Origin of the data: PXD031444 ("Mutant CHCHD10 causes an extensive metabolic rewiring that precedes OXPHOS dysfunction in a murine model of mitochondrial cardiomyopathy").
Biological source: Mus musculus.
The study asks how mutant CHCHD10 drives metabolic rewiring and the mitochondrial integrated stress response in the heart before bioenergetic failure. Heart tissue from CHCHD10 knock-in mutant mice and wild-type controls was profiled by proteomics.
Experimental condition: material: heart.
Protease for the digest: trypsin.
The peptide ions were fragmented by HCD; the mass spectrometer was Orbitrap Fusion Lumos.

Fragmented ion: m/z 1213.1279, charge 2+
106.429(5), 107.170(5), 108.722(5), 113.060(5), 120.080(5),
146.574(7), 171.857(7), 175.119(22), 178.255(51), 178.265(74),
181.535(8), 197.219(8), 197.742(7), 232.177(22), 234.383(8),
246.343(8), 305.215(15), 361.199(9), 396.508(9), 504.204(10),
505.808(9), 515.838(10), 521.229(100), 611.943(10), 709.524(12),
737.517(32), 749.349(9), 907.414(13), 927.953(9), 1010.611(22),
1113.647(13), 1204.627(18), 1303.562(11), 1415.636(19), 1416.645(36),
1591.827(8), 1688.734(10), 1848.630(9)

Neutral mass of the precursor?
M = (m/z − 1.00728) × 2 = 2424.241 Da.

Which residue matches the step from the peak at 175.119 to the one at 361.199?
A residue mass of 186.079, that of tryptophan (W), matches the observed gap of 186.080.

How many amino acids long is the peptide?
The peptide has 15 residues.

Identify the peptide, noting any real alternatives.
[+304.2071]-K[+304.2071]GTDIMYTGTLDC[+57.0215]WR - near certain, 99%

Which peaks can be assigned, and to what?
* 175.119 = y1
* 305.215 = tag ion
* 361.199 = y2
* 504.204 = y3-NH3
* 521.229 = y3
* 709.524 = a1
* 737.517 = b1
* 907.414 = y7
* 1010.611 = b4
* 1415.636 = y11
* 1688.734 = y14